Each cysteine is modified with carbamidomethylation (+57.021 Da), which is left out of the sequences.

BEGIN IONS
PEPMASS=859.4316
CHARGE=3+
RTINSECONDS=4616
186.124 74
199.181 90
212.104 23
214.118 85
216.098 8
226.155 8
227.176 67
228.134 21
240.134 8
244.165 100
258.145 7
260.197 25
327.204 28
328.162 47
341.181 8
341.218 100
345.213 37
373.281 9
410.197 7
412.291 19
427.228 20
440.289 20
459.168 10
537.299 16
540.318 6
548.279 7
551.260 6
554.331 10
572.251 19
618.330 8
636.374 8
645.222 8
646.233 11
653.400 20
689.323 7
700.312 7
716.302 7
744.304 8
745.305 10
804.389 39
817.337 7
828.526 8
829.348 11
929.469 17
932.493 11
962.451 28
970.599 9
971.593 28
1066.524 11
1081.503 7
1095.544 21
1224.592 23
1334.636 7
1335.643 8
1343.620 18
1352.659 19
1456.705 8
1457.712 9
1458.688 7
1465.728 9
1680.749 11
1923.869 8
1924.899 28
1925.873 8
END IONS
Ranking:
1. LLNVNVPNCSLQEYKGECITPK | secure, 99%
PTMs: only the fixed ones | Chemical formula: C111H182N30O36S2 | Error: -1.7 ppm | Protein's organism: Helicobacter pylori | Residues the ladder does not order: P7-S10, G16-E17, C18-I19, P21-K22
Labelled peaks:
* 244.165 = y2
* 345.213 = y3
* 618.330 = y5
* 804.389 = y7
* 932.493 = y8
* 1095.544 = y9
* 548.279 = y9^2+
* 1224.592 = y10
* 1352.659 = y11
* 1465.728 = y12
* 1923.869 = y16
* 962.451 = y16^2+
* 227.176 = b2
* 341.218 = b3
* 440.289 = b4
* 554.331 = b5
* 653.400 = b6
* 226.155 = y2-H2O
* 327.204 = y3-H2O
* 1334.636 = y11-H2O
* 1335.643 = y11-NH3
* 537.299 = b5-NH3
* 636.374 = b6-NH3
* 199.181 = a2
* 412.291 = a4
* 186.124 = internal KG
* 212.104 = internal PN
* 214.118 = internal NV
* 228.134 = internal LN
* 328.162 = internal NVN
* 427.228 = internal NVNV
* 459.168 = internal PNCS
* 572.251 = internal PNCSL
* 700.312 = internal PNCSLQ

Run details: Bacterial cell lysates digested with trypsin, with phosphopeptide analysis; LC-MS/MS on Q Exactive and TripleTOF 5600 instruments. Experimental condition: organism: Helicobacter pylori. The protease used was trypsin.